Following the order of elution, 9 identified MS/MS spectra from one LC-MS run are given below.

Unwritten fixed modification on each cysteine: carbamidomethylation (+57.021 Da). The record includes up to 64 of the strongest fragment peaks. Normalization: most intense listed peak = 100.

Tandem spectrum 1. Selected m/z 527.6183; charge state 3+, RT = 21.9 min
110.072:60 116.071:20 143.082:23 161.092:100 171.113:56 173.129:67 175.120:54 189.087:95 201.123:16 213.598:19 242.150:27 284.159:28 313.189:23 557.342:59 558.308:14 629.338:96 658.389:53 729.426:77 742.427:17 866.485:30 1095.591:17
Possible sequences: {"TSLSPTGAHATPTAIR": "90%"}
Molecular formula: C67H113N21O23; Observed mass: 1579.833 Da; Residues whose order the peaks leave open: T1-S2, L3-P5, T6-A8, P12-I15
Peak labels: 161.092 a2; 189.087 b2; 729.426 y7; 173.129 internal-SL-CO; 110.072 H immonium; 557.342 y5; 175.120 y1; 658.389 y6; 866.485 y8; 284.159 b3-H2O; 1095.591 y11; 201.123 internal-SL
Looks chimeric with: LGAAIAATNPR (2+), giving 171.113 b2; 242.150 b3; 313.189 b4; 629.338 y6; 742.427 y7

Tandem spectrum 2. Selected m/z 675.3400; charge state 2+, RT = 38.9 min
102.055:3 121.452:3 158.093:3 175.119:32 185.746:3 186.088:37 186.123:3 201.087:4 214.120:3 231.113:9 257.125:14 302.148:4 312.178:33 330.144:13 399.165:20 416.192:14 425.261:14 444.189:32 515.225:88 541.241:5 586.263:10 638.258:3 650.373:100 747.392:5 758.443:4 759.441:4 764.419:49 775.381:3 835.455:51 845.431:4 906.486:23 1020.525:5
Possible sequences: {"[-17.0265]-QFANAANPQIHR": "99%"}
Molecular formula: C59H88N20O17; Observed mass: 1348.665 Da; Residues whose order the peaks leave open: Q1-A3, P8-Q9
Peak labels: 650.373 y5; 515.225 b5; 835.455 y7; 764.419 y6; 186.088 internal-AN; 312.178 y2; 444.189 b4; 175.119 y1; 906.486 y8; 425.261 y3; 257.125 internal-ANA; 416.192 a4; 330.144 b3; 586.263 b6; 231.113 a2; 1020.525 y9; 747.392 y6-NH3; 302.148 a3; 158.093 y1-NH3

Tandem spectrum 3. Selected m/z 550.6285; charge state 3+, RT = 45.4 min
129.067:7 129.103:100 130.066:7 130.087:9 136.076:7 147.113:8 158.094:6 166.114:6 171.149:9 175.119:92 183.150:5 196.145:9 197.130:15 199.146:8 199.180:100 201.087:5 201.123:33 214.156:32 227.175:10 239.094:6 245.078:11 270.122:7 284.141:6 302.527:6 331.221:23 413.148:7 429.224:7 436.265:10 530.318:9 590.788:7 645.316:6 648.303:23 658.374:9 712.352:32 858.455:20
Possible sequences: {"LIKDEFEIAEMRR": "90%"}
Molecular formula: C72H120N20O22S; Observed mass: 1648.864 Da; Residues whose order the peaks leave open: E5-M11
Peak labels: 199.180 a2; 175.119 y1; 712.352 y11²⁺; 331.221 y2; 648.303 y10²⁺; 245.078 internal-DE; 227.175 b2; 590.788 y9²⁺; 429.224 b7-H2O²⁺; 166.114 y2²⁺; 158.094 y1-NH3; 645.316 y5-NH3; 201.087 internal-AE

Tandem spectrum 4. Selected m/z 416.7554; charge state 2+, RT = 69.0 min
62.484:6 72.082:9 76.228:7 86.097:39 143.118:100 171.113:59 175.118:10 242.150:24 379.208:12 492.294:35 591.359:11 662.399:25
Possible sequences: {"GLAVLFGR": "85%"}
Molecular formula: C39H65N11O9; Observed mass: 831.496 Da; Residues whose order the peaks leave open: G1-L2, F6-G7
Peak labels: 143.118 a2; 171.113 b2; 86.097 L/I immonium; 492.294 y4; 662.399 y6; 242.150 b3; 379.208 y3; 591.359 y5; 175.118 y1; 72.082 V immonium

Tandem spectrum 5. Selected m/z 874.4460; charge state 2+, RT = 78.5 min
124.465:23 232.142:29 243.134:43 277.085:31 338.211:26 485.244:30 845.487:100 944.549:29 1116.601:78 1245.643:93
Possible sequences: {"ELLM[+15.9949]EGDVASAATVLGR": "90%"}
Molecular formula: C73H126N20O27S; Observed mass: 1746.877 Da; Residues whose order the peaks leave open: E1-L2, L3-M4, G6-D7, A9-L15, G16-R17
Peak labels: 845.487 y9; 1245.643 y13; 1116.601 y12; 243.134 b2; 277.085 internal-M[+15.9949]E; 485.244 b4-H2O; 944.549 y10; 232.142 y2; 338.211 b3-H2O

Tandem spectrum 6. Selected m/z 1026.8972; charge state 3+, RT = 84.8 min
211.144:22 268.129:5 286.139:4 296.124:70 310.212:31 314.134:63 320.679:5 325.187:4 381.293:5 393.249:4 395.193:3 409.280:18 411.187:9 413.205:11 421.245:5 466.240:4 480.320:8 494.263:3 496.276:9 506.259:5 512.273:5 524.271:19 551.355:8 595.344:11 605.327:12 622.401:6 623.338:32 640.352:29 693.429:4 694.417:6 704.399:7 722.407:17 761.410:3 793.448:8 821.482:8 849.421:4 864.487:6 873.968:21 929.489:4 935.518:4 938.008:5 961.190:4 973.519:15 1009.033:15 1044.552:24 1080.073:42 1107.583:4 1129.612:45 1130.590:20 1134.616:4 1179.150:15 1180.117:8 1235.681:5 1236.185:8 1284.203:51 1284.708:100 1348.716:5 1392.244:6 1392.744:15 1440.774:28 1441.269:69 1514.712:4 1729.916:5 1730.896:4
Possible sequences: {"VVPSEPLVVAAAAQPQPIFVQAPEPPRDR": "99%"}
Molecular formula: C140H224N38O40; Observed mass: 3077.670 Da; Residues whose order the peaks leave open: P15-Q16, P17-E24, P25-R29
Peak labels: 1284.708 y24²⁺ iso1; 296.124 internal-PSE-H2O; 1441.269 y27²⁺ iso1; 314.134 internal-PSE; 1284.203 y24²⁺; 1129.612 y21²⁺; 1080.073 y20²⁺; 623.338 internal-PSEPLV; 310.212 internal-PLV; 640.352 y5; 1440.774 y27²⁺; 1044.552 y19²⁺; 211.144 internal-PL; 873.968 y15²⁺; 524.271 y9-H2O²⁺; 409.280 internal-PLVV; 722.407 b7; 1009.033 y18²⁺; 1392.744 y26²⁺ iso1; 973.519 y17²⁺; 1179.150 y22²⁺; 413.205 internal-VPSE; 411.187 internal-PSEP; 480.320 internal-PLVVA; 551.355 internal-PLVVAA; 821.482 b8; 1236.185 y23²⁺ iso1; 704.399 b7-H2O; 694.417 a7; 1392.244 y26²⁺; 938.008 y16²⁺; 512.273 b5; 1729.916 y15-NH3; 1348.716 y25²⁺; 1235.681 y23²⁺; 320.679 y5²⁺; 466.240 internal-PPRD; 849.421 y7-NH3; 929.489 y16-NH3²⁺; 494.263 b5-H2O; 395.193 internal-APEP; 761.410 y13²⁺

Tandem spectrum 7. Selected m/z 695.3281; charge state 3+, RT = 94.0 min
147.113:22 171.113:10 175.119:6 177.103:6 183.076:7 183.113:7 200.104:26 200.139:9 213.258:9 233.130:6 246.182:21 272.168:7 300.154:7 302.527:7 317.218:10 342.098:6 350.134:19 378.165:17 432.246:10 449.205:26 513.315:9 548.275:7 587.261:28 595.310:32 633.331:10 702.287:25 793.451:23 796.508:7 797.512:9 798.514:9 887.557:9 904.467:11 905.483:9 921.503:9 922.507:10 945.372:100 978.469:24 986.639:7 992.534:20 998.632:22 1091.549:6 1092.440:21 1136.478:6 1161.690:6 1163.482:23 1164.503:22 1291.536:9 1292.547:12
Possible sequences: {"RDWEDQDFAQVVYDAVK": "99%"}
Molecular formula: C93H134N24O31; Protein match: Glucose-6-phosphate dehydrogenase (zwf, A0ACD4BAP3); Observed mass: 2082.962 Da; Residues whose order the peaks leave open: R1-E4, Q6-D7
Peak labels: 945.372 b7; 595.310 y5; 587.261 b4; 200.104 internal-AQ; 449.205 internal-VYDA; 702.287 b5; 1163.482 b9; 793.451 y7; 147.113 y1; 1092.440 b8; 246.182 y2; 992.534 y9; 350.134 internal-YDA; 378.165 internal-VYD; 1292.547 b10 iso1; 317.218 y3; 922.507 y8 iso1; 171.113 internal-AV; 432.246 y4; 921.503 y8; 1291.536 b10

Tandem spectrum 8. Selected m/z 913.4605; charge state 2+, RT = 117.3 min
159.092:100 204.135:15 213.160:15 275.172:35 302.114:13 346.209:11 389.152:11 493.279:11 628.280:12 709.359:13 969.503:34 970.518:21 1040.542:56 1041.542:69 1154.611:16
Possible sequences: {"LSWDGNIAFLTDFAAGK": "90%"}
Molecular formula: C85H124N20O25; Observed mass: 1824.906 Da; Residues whose order the peaks leave open: L1-I7, F9-L10, T11-D12, G16-K17
Peak labels: 159.092 W immonium; 1041.542 y10 iso1; 1040.542 y10; 275.172 y3; 969.503 y9; 204.135 y2; 709.359 y7; 302.114 internal-WD; 493.279 y5; 346.209 y4

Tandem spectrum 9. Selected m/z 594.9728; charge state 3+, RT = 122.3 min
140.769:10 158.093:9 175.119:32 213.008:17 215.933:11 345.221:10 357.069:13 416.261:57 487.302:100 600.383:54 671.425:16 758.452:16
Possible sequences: {"SGVDGVDFFTSAIAAVAR": "90%"}
Molecular formula: C79H123N21O26; Observed mass: 1781.897 Da; Residues whose order the peaks leave open: S1-T10, V16-A17
Peak labels: 487.302 y5; 416.261 y4; 600.383 y6; 175.119 y1; 758.452 y8; 671.425 y7; 345.221 y3; 158.093 y1-NH3

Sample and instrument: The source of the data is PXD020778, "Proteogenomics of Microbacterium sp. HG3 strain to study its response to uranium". In terms of species, the sample is from Microbacterium sp. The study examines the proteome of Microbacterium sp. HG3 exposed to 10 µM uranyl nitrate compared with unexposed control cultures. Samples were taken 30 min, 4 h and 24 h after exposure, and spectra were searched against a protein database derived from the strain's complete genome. Conditions of this sample: strain: HG3. Protease for the digest: trypsin. The measurements were made on Q Exactive HF.